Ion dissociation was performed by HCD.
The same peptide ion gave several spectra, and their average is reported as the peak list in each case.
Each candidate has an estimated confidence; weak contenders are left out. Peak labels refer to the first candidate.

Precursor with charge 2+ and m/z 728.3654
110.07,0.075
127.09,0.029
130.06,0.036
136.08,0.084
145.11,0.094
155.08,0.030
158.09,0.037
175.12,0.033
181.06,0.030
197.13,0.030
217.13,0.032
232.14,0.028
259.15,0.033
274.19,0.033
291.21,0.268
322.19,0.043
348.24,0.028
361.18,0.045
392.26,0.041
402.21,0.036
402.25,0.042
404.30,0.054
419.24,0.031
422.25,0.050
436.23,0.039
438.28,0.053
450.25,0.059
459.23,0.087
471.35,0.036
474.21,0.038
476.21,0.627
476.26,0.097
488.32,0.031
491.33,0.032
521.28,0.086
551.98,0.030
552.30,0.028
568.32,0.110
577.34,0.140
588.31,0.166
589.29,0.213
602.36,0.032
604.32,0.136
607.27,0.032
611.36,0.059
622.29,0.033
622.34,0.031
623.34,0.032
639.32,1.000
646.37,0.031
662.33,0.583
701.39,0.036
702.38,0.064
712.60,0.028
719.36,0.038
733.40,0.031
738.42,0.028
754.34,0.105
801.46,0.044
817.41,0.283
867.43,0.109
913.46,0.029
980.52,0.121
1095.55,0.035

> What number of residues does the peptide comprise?
11 residues long.

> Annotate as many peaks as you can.
175.12: y1, 322.19: y2, 419.24: y3, 476.26: y4, 639.32: y5, 754.34: y6, 867.43: y7, 980.52: y8, 1095.55: y9, 232.14: b1, 361.18: b2, 476.21: b3, 589.29: b4, 702.38: b5, 817.41: b6, 158.09: y1-NH3, 402.21: y3-NH3, 459.23: y4-NH3, 622.29: y5-NH3, 719.36: p-H2O++, 127.09: internal GP-CO, 155.08: internal GP, 136.08: immonium Y, 145.11: tag ion

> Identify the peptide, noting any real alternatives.
[+144.1021]-SEDLLDYGPFR
Estimated confidence: confident